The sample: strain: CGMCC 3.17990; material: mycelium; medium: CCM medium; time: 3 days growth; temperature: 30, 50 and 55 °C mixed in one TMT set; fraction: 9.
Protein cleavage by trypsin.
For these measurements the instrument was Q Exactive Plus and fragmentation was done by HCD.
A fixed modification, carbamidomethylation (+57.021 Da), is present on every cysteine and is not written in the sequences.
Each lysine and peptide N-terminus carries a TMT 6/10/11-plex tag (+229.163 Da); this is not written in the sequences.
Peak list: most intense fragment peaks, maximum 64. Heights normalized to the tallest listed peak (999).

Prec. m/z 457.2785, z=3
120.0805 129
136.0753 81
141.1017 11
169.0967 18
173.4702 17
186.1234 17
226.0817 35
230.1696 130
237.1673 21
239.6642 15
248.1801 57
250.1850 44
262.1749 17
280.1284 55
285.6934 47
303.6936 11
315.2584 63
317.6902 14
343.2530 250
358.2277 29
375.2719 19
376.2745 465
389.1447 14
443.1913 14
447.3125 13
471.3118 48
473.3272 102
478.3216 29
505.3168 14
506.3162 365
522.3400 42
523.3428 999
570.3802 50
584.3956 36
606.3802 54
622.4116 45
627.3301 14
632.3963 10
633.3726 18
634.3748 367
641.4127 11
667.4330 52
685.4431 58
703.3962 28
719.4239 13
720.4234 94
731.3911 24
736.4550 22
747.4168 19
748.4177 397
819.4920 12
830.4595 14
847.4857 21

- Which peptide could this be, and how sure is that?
  1. IYQNVFK	99%

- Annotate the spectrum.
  {"immonium F": 120.0805, "immonium Y": 136.0753, "whole tag": 230.1696, "y2(2+)": 262.1749, "a1": 315.2584, "b1": 343.2530, "y1": 376.2745, "a2": 478.3216, "b2": 506.3162, "y2": 523.3428, "a3": 606.3802, "y3": 622.4116, "b3": 634.3748, "y4-17": 719.4239, "a4": 720.4234, "b4-17": 731.3911, "y4": 736.4550, "b4": 748.4177, "a5": 819.4920, "b5-17": 830.4595, "b5": 847.4857}

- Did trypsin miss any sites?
  Count: 0.